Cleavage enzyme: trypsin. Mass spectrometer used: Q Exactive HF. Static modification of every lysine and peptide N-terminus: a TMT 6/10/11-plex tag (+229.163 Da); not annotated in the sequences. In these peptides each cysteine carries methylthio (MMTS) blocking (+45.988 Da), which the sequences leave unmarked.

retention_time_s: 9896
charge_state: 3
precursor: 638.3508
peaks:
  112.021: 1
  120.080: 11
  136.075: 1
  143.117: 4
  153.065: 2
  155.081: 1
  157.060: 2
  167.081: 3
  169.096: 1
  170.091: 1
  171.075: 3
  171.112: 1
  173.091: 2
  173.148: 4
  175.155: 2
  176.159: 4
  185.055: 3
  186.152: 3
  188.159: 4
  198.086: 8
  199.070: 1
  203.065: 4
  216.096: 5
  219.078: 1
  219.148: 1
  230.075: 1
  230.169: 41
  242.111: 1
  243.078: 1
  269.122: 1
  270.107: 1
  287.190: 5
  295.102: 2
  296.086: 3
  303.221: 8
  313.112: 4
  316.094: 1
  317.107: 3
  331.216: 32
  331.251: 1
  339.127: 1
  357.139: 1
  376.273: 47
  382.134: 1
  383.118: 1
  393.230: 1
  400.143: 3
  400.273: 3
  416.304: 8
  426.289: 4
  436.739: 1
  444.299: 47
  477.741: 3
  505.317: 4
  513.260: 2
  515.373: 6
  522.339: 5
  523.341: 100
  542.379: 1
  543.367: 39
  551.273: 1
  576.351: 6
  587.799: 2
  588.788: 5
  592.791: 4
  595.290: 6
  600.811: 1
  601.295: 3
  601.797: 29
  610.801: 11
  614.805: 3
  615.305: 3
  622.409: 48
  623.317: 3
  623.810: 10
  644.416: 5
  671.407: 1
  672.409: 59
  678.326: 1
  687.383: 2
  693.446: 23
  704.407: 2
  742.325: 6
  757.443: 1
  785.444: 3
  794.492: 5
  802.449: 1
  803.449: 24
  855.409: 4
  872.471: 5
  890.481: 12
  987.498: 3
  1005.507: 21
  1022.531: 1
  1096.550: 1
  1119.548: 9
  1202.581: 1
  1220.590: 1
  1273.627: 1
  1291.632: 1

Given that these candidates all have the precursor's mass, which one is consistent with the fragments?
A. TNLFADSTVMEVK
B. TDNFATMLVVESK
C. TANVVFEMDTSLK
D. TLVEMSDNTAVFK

Final answer: D, TLVEMSDNTAVFK. Totals of matched b and y ions: 2 for A, 2 for B, 2 for C and 15 for D.

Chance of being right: 99%
Peak annotations: y(1) 376.273 | y(2) 523.341 | y(3) 622.409 | y(4) 693.446 | y(5) 794.492 | b(1) 331.216 | b(2) 444.299 | b(3) 543.367 | b(4) 672.409 | b(5) 803.449 | b(6) 890.481 | b(7) 1005.507 | b(8) 1119.548 | b(9) 1220.590 | b(10) 1291.632 | b(2)-H2O 426.289 | b(5)-H2O 785.444 | b(6)-H2O 872.471 | b(7)-H2O 987.498 | b(9)-H2O 1202.581 | b(10)-H2O 1273.627 | a(1) 303.221 | a(2) 416.304 | a(3) 515.373 | a(4) 644.416 | int. AV-CO 143.117 | int. TA-H2O 155.081 | int. AV 171.112 | int. TA 173.091 | int. SD-H2O 185.055 | int. NT-H2O 198.086 | int. SD 203.065 | int. NT 216.096 | int. MS 219.078 | int. DN 230.075 | int. SDN 317.107 | Imm-F 120.080 | tag ion 230.169
Apparently also in the isolation window: YSDM(+15.99)IVAAIQAEK (3+), giving y(2) 505.317 | y(3) 576.351 | b(3) 595.290 | y(4) 704.407 | b(4) 742.325 | b(5) 855.409 | b(8) 1096.550